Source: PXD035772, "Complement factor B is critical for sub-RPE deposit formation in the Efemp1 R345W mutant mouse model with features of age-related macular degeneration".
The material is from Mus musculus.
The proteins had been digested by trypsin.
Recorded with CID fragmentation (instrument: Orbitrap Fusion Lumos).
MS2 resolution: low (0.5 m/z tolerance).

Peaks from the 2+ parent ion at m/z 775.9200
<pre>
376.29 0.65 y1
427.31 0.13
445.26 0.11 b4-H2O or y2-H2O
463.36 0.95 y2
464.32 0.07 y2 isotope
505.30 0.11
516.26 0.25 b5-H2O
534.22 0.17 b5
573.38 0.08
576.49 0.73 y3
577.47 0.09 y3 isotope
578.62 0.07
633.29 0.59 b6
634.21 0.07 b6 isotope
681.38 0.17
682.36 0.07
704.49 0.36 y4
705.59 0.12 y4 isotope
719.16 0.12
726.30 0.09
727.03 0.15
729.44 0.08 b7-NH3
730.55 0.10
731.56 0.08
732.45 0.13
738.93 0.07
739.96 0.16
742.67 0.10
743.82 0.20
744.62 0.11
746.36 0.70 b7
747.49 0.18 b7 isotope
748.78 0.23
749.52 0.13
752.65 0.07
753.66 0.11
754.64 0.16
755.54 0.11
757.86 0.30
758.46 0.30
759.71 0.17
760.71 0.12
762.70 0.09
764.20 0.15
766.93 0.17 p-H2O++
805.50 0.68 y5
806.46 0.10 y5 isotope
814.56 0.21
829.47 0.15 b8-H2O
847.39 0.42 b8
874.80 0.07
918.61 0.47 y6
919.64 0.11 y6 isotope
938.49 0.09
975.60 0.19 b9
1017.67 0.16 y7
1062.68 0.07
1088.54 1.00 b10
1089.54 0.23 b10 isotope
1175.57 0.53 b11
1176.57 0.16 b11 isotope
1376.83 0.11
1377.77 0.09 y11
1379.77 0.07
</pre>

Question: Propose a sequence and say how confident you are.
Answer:
* (+42.01)-MDSSAVITQISK(+229.16) (confidence 0.99)

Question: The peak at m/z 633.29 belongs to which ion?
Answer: m/z 633.29 is b6: the first 6 residues (MDSSAV), charge 1+.

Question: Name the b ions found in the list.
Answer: b5, b6, b7, b8, b9, b10 and b11.

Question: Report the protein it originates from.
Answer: Carboxy-terminal domain RNA polymerase II polypeptide A small phosphatase 1 (Ctdsp1, P58466), residues 1 to 12.

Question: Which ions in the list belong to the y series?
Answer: y1, y2, y3, y4, y5, y6, y7 and y11.